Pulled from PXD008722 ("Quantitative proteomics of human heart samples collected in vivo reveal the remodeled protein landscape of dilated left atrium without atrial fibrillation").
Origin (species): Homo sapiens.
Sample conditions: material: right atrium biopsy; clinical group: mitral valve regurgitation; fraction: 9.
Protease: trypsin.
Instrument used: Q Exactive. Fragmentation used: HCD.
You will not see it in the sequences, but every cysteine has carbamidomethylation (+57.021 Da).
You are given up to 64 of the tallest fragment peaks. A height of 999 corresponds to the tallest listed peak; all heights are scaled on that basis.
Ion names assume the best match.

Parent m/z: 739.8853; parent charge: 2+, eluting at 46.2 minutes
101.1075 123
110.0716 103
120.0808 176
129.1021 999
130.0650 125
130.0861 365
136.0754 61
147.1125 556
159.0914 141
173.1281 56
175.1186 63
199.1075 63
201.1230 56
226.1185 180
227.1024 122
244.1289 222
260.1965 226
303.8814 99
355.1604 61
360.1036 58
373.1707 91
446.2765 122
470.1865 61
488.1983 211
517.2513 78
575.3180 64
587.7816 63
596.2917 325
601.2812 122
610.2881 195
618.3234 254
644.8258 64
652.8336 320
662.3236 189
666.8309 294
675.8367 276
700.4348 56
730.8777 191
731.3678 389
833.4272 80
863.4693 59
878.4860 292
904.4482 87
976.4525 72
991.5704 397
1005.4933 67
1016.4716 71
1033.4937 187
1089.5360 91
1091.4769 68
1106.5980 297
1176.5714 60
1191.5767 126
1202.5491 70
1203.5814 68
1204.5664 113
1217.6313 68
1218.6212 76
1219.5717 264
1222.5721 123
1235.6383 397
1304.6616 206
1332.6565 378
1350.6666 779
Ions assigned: 147.11 -> y1+ +K, 260.20 -> y2+ +L, 446.28 -> y3+ +W, 575.32 -> y4+ +E, 878.49 -> y6+ +FR, 991.57 -> y7+ +L, 1106.60 -> y8+ +D, 1235.64 -> y9+ +E, 618.32 -> y9++, 1350.67 -> y10+ +D, 675.84 -> y10++, 244.13 -> b2+ +KD, 373.17 -> b3+ +E, 488.20 -> b4+ +D, 601.28 -> b5+ +L, 904.45 -> b7+ +FR, 1033.49 -> b8+ +E, 517.25 -> b8++, 1219.57 -> b9+ +W, 610.29 -> b9++, 1332.66 -> b10+ +L, 666.83 -> b10++, 129.10 -> y1-H2O+, 130.09 -> y1-NH3+, 1217.63 -> y9-H2O+, 1218.62 -> y9-NH3+, 226.12 -> b2-H2O+, 227.10 -> b2-NH3+, 355.16 -> b3-H2O+, 470.19 -> b4-H2O+, 1016.47 -> b8-NH3+, 1202.55 -> b9-NH3+, 101.11 -> a1+, 1005.49 -> a8+, 1191.58 -> a9+, 1304.66 -> a10+, 730.88 -> p-H2O++, 731.37 -> p-NH3++, 360.10 -> internal-DED, 120.08 -> immonium F, 159.09 -> immonium W
Best match: KDEDLFREWLK
ID confidence: 99%
Calculated mass: 1477.7565 Da
Explained intensity: 80%
Bond coverage: 9 of 10
Neutral mass: 1477.756 Da